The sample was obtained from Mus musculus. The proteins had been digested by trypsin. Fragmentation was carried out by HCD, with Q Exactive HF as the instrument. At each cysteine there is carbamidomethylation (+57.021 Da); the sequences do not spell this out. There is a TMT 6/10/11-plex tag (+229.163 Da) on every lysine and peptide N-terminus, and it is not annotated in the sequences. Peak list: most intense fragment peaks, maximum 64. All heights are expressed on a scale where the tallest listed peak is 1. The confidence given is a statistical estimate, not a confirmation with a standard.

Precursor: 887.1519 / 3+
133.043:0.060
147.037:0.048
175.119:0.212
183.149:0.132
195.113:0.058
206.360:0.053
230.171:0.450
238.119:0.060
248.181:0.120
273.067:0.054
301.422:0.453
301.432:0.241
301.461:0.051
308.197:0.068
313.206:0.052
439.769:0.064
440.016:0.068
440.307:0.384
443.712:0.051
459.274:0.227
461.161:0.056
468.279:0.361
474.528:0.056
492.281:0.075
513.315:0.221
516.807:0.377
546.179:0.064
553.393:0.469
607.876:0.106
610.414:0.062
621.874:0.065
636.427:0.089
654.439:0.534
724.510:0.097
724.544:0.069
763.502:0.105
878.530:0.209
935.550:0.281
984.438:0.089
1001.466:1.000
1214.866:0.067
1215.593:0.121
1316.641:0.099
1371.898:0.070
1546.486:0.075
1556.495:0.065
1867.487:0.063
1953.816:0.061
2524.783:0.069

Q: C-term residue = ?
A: That is arginine (R).

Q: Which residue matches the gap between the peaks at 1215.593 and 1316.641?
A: The gap equals 101.048 and corresponds to threonine (T), which has a residue mass of 101.048.

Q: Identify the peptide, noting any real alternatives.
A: PLLTHSGPPLTTTLPACCGPIAR
Confidence: very strong, 99%
Not ruled out: none

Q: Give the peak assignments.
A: 1001.466 (y9), 654.439 (b4), 553.393 (b3), 230.171 (whole tag), 440.307 (b2), 516.807 (b8++), 468.279 (b7++), 935.550 (b7), 459.274 (b7-H2O++), 513.315 (y5), 175.119 (y1), 878.530 (b6), 1215.593 (y11), 1316.641 (y12), 636.427 (b4-H2O), 984.438 (y9-NH3), 308.197 (internal-PPL), 621.874 (b10++), 439.769 (b6++), 546.179 (internal-PACCG), 133.043 (imm. C(cam)), 195.113 (internal-PP)

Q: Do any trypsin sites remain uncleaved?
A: Zero missed sites.

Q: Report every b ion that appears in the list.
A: b2, b3, b4, b6, b7, b8 and b10.